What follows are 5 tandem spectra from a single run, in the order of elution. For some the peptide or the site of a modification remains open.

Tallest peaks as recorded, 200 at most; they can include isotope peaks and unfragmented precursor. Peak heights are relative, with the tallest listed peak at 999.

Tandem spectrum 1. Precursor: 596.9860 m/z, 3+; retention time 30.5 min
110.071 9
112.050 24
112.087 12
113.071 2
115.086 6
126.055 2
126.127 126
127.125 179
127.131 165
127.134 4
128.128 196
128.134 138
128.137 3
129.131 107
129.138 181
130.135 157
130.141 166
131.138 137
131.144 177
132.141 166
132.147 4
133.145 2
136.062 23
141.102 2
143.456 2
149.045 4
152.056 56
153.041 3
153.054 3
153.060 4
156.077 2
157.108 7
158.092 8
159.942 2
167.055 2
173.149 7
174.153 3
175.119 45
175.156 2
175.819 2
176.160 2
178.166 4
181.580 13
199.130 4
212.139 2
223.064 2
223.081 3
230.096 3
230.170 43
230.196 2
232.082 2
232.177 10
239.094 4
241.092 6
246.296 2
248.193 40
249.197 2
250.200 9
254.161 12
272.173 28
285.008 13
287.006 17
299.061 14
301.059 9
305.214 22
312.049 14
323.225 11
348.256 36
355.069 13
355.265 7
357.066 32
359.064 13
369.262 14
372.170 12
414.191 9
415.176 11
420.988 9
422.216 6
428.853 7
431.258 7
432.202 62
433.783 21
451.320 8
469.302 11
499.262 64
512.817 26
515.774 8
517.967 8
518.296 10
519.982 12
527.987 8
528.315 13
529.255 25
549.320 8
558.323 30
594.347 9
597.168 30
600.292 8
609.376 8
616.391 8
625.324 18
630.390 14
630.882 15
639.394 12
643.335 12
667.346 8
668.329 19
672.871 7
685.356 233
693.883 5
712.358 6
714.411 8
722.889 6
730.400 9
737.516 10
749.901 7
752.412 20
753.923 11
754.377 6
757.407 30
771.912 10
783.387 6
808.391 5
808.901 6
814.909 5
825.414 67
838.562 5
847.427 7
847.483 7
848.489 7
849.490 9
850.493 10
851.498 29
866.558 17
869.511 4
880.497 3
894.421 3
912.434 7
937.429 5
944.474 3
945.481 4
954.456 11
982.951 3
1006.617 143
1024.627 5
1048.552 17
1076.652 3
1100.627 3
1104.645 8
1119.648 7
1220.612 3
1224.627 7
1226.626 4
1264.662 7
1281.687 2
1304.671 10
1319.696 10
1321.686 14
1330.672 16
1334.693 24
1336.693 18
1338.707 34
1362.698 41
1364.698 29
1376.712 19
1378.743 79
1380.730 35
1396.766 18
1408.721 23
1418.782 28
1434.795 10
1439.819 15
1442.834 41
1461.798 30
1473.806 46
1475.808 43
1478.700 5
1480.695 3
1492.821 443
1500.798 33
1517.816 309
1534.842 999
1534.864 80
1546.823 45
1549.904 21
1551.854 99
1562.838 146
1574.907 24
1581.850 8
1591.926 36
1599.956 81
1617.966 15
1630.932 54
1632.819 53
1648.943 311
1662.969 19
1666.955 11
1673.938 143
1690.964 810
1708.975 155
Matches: {"(+304.21)-K(+304.21)EAS(+79.97)PRPC(+57.02)R": "90%"}
Fragment assignments: 175.119 -> y1, 432.202 -> y3, 685.356 -> y5, 737.516 -> b1, 369.262 -> b1^2+, 866.558 -> b2, 433.783 -> b2^2+, 469.302 -> b3^2+, 157.108 -> y1-H2O, 158.092 -> y1-NH3, 414.191 -> y3-H2O, 415.176 -> y3-NH3, 668.329 -> y5-NH3, 754.377 -> y6-H3PO4, 825.414 -> y7-H3PO4, 954.456 -> y8-H3PO4, 1006.617 -> b4-H3PO4, 630.390 -> b6-H3PO4^2+, 838.562 -> a2, 112.087 -> Imm-R-NH3, 305.214 -> tag ion, 126.127 -> reporter ion, 127.125 -> reporter ion, 127.131 -> reporter ion, 127.134 -> reporter ion, 128.128 -> reporter ion, 128.134 -> reporter ion, 128.137 -> reporter ion, 129.131 -> reporter ion, 129.138 -> reporter ion, 130.135 -> reporter ion, 130.141 -> reporter ion, 131.138 -> reporter ion, 131.144 -> reporter ion, 132.141 -> reporter ion, 132.147 -> reporter ion, 133.145 -> reporter ion

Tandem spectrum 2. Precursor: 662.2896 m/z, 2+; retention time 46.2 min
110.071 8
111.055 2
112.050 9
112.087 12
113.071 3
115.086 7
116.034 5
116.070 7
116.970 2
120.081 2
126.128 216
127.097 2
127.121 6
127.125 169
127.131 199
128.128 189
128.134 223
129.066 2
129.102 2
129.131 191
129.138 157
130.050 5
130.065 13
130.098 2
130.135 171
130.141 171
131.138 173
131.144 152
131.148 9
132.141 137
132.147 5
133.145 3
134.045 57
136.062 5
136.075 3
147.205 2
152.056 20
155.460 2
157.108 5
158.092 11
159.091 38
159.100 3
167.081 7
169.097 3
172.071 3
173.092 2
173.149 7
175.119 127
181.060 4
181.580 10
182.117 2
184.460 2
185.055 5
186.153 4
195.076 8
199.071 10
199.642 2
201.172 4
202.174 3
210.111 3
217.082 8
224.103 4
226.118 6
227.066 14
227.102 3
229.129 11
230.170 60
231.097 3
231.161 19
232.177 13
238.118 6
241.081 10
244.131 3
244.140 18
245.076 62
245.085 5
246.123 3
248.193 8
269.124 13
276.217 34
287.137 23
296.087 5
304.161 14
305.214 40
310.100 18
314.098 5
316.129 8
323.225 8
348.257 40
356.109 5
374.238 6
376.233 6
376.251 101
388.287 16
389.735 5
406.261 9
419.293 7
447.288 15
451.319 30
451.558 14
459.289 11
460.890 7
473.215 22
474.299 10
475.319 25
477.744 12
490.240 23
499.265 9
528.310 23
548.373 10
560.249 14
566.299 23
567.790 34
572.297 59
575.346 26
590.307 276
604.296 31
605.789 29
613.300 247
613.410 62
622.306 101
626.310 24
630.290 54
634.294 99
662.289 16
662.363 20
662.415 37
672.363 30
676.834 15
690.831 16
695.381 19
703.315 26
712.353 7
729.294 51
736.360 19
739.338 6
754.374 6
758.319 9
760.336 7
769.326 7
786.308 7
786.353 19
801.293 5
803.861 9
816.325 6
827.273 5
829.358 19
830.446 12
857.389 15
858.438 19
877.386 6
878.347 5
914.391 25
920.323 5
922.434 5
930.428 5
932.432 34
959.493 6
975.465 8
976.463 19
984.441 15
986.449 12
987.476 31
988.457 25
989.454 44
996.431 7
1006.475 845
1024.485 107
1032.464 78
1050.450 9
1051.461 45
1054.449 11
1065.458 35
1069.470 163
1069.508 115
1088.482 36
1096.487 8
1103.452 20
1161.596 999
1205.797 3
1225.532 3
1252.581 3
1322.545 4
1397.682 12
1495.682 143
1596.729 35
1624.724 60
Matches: {"(+304.21)-AM(+15.99)S(+79.97)GSWER": "99%"}
Fragment assignments: 175.119 -> y1, 304.161 -> y2, 490.240 -> y3, 634.294 -> y5, 801.293 -> y6, 376.251 -> b1, 157.108 -> y1-H2O, 158.092 -> y1-NH3, 287.137 -> y2-NH3, 473.215 -> y3-NH3, 560.249 -> y4-NH3, 703.315 -> y6-H3PO4, 459.289 -> b2-CH4SO, 729.294 -> b4-H2O, 736.360 -> b5-H3PO4, 816.325 -> b5-H2O, 922.434 -> b6-H3PO4, 348.257 -> a1, 613.300 -> prec-H3PO4^2+, 630.290 -> prec-CH4SO^2+, 662.289 -> prec^2+, 112.087 -> Imm-R-NH3, 159.091 -> Imm-W, 305.214 -> tag ion, 126.128 -> reporter ion, 127.121 -> reporter ion, 127.125 -> reporter ion, 127.131 -> reporter ion, 128.128 -> reporter ion, 128.134 -> reporter ion, 129.131 -> reporter ion, 129.138 -> reporter ion, 130.135 -> reporter ion, 130.141 -> reporter ion, 131.138 -> reporter ion, 131.144 -> reporter ion, 131.148 -> reporter ion, 132.141 -> reporter ion, 132.147 -> reporter ion, 133.145 -> reporter ion

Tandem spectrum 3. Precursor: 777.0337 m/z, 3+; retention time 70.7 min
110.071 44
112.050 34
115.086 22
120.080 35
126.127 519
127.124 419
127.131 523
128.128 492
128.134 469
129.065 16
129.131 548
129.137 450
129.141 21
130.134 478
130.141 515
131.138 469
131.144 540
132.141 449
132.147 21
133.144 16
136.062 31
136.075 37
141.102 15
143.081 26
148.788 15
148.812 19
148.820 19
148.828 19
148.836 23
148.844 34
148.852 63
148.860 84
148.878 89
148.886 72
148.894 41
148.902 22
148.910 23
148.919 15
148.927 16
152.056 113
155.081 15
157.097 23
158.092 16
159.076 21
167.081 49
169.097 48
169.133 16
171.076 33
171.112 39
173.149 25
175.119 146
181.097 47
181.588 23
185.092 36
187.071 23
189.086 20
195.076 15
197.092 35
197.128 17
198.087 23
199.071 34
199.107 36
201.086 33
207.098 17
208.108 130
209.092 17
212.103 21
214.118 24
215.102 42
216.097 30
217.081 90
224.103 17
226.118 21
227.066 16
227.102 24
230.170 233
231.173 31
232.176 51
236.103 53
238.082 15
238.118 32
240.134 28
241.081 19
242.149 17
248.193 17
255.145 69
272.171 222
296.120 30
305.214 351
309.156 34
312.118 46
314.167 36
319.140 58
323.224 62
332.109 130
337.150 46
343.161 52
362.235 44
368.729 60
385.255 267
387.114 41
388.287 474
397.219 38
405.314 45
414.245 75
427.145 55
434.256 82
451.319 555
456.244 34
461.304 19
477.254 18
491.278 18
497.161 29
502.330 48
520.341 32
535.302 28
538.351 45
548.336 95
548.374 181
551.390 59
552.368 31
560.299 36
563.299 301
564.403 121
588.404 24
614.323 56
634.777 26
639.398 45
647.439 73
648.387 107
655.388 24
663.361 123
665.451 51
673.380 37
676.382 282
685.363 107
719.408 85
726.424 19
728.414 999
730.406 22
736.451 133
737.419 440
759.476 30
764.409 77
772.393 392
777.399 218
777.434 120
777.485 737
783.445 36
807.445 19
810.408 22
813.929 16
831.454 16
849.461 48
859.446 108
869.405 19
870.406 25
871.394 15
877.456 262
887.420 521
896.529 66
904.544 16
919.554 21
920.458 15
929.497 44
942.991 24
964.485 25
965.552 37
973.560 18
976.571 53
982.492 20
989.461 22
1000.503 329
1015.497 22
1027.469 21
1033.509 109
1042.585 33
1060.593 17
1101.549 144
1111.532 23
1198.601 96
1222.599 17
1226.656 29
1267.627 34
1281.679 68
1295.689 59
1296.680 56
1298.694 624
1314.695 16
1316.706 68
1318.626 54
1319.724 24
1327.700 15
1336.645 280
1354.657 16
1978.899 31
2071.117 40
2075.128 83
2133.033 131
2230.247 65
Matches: {"(+42.01)-ATDDK(+304.21)SS(+79.97)PTLDSANDLPR": "70%", "(+42.01)-ATDDK(+304.21)S(+79.97)SPTLDSANDLPR": "25%"}
The fragments leave the site open.
Fragment assignments under the best match: 175.119 -> y1, 272.171 -> y2, 385.255 -> y3, 614.323 -> y5, 685.363 -> y6, 772.393 -> y7, 887.420 -> y8, 1000.503 -> y9, 1101.549 -> y10, 1198.601 -> y11, 215.102 -> b2, 877.456 -> b5, 964.485 -> b6, 158.092 -> y1-NH3, 255.145 -> y2-NH3, 869.405 -> y8-H2O, 982.492 -> y9-H2O, 1267.627 -> y12-H3PO4, 1354.657 -> y13-H3PO4, 197.092 -> b2-H2O, 312.118 -> b3-H2O, 427.145 -> b4-H2O, 859.446 -> b5-H2O, 1033.509 -> b7-H3PO4, 849.461 -> a5, 332.109 -> internal-TDD, 343.161 -> internal-NDL, 663.361 -> internal-DDK(+304.21), 764.409 -> internal-TDDK(+304.21), 305.214 -> tag ion, 126.127 -> reporter ion, 127.124 -> reporter ion, 127.131 -> reporter ion, 128.128 -> reporter ion, 128.134 -> reporter ion, 129.131 -> reporter ion, 129.137 -> reporter ion, 129.141 -> reporter ion, 130.134 -> reporter ion, 130.141 -> reporter ion, 131.138 -> reporter ion, 131.144 -> reporter ion, 132.141 -> reporter ion, 132.147 -> reporter ion, 133.144 -> reporter ion

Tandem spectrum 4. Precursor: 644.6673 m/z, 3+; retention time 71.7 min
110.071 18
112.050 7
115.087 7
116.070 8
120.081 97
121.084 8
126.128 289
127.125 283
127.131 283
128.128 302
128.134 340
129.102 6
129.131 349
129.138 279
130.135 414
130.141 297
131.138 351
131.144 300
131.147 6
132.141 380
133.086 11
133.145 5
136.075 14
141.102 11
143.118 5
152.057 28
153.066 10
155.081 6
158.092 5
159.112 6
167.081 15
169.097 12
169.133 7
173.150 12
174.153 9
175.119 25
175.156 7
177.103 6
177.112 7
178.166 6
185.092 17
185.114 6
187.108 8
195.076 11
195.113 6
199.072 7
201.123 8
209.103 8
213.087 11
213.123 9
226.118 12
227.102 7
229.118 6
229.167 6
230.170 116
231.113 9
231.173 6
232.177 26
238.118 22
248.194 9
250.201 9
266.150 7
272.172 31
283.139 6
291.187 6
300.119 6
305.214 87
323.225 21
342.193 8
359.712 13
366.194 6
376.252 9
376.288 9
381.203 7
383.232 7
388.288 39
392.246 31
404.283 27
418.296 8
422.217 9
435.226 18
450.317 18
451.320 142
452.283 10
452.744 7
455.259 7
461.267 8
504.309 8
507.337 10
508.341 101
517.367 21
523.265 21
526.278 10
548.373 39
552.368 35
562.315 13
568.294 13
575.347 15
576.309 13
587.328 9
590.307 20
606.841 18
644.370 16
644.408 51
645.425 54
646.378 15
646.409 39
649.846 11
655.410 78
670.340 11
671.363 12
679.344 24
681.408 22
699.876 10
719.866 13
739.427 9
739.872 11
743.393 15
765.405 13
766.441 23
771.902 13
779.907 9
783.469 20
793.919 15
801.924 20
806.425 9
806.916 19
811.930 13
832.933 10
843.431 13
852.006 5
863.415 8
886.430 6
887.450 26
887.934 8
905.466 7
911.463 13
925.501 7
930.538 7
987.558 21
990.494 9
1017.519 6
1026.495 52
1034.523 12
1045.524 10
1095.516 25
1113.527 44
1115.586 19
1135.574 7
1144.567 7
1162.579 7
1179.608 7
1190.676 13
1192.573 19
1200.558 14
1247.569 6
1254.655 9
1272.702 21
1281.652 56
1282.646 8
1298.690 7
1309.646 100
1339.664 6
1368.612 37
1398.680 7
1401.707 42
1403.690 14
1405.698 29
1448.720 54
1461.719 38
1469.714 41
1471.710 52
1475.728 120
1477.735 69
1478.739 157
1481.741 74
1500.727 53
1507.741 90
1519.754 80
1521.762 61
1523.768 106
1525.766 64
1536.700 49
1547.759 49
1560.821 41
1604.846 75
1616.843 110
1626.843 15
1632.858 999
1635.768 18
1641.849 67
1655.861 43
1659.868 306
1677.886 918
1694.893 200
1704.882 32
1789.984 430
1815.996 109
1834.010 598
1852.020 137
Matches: {"(+304.21)-STS(+79.97)REGFQFGK(+304.21)": "75%", "(+304.21)-ST(+79.97)SREGFQFGK(+304.21)": "15%", "another sequence or form": "10%"}
The fragments leave the site open.
Fragment assignments under the best match: 451.320 -> y1, 508.341 -> y2, 655.410 -> y3, 783.469 -> y4, 930.538 -> y5, 987.558 -> y6, 1272.702 -> y8, 392.246 -> b1, 766.441 -> y4-NH3, 671.363 -> y9-H3PO4^2+, 562.315 -> b3-H3PO4, 359.712 -> b4-H3PO4^2+, 452.744 -> b6-H3PO4^2+, 526.278 -> b7-H3PO4^2+, 1179.608 -> b8-H3PO4, 590.307 -> b8-H3PO4^2+, 120.081 -> Imm-F, 305.214 -> tag ion, 126.128 -> reporter ion, 127.125 -> reporter ion, 127.131 -> reporter ion, 128.128 -> reporter ion, 128.134 -> reporter ion, 129.131 -> reporter ion, 129.138 -> reporter ion, 130.135 -> reporter ion, 130.141 -> reporter ion, 131.138 -> reporter ion, 131.144 -> reporter ion, 131.147 -> reporter ion, 132.141 -> reporter ion, 133.145 -> reporter ion, 121.084 -> Imm-F isotope

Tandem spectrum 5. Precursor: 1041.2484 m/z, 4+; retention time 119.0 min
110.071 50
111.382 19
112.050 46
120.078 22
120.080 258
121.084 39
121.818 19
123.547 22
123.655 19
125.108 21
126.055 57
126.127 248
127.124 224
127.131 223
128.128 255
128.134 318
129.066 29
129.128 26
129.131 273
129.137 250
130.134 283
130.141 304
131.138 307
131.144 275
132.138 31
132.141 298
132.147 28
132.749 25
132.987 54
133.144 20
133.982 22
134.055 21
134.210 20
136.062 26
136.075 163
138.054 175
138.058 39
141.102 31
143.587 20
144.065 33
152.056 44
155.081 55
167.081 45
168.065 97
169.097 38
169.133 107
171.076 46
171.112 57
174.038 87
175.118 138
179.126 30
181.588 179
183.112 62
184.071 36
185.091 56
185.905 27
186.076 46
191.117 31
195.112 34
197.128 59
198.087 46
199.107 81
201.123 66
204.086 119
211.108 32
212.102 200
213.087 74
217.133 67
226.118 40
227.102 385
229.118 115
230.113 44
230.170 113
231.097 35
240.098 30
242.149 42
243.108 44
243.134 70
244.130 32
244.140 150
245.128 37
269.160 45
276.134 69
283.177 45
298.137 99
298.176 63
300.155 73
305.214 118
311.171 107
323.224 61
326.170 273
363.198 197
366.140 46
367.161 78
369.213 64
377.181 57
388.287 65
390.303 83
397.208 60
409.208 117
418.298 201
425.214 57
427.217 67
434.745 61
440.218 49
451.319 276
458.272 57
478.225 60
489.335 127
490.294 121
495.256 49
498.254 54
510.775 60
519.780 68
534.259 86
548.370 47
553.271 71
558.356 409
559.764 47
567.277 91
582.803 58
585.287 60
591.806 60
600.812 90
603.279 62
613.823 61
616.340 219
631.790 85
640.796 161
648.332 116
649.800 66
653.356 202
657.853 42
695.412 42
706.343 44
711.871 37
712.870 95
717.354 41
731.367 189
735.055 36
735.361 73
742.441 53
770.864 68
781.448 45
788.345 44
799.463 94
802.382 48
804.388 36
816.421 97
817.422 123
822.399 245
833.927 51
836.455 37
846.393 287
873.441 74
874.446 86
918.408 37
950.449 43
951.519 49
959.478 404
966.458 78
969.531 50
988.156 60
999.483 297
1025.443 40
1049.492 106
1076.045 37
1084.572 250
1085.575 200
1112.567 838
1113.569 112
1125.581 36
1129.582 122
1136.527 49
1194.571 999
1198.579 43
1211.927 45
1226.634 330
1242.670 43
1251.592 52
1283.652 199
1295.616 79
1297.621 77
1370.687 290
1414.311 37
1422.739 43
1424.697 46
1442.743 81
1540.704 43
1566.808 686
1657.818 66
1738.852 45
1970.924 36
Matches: {"(+304.21)-GQYYGGS(+79.97)LPNVNQIGSSSVDLAFQTPFQSSGLDTSR": "80%", "another sequence or form": "20%"}
Fragment assignments: 175.118 -> y1, 363.198 -> y3, 478.225 -> y4, 648.332 -> y6, 735.361 -> y7, 822.399 -> y8, 950.449 -> y9, 1194.571 -> y11, 1295.616 -> y12, 490.294 -> b2, 653.356 -> b3, 816.421 -> b4, 873.441 -> b5, 244.140 -> y2-H2O, 717.354 -> y7-H2O, 804.388 -> y8-H2O, 999.483 -> b7-H3PO4, 1112.567 -> b8-H3PO4, 1422.739 -> b11-H3PO4, 300.155 -> internal-DLA, 311.171 -> internal-PNV, 377.181 -> internal-FQT, 425.214 -> internal-PNVN, 553.271 -> internal-PNVNQ, 120.080 -> Imm-F, 136.075 -> Imm-Y, 305.214 -> tag ion, 126.127 -> reporter ion, 127.124 -> reporter ion, 127.131 -> reporter ion, 128.128 -> reporter ion, 128.134 -> reporter ion, 129.128 -> reporter ion, 129.131 -> reporter ion, 129.137 -> reporter ion, 130.134 -> reporter ion, 130.141 -> reporter ion, 131.138 -> reporter ion, 131.144 -> reporter ion, 132.138 -> reporter ion, 132.141 -> reporter ion, 132.147 -> reporter ion, 133.144 -> reporter ion, 121.084 -> Imm-F isotope, 1113.569 -> b8-H3PO4 isotope

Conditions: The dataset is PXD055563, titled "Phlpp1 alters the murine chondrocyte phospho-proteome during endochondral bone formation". The origin of the sample is Mus musculus. Recorded for this sample: material: chondrocytes; extract: phosphopeptide enriched (Fe-NTA); fraction: 02. Proteins were proteolysed with trypsin. Acquisition was done on Orbitrap Fusion Lumos.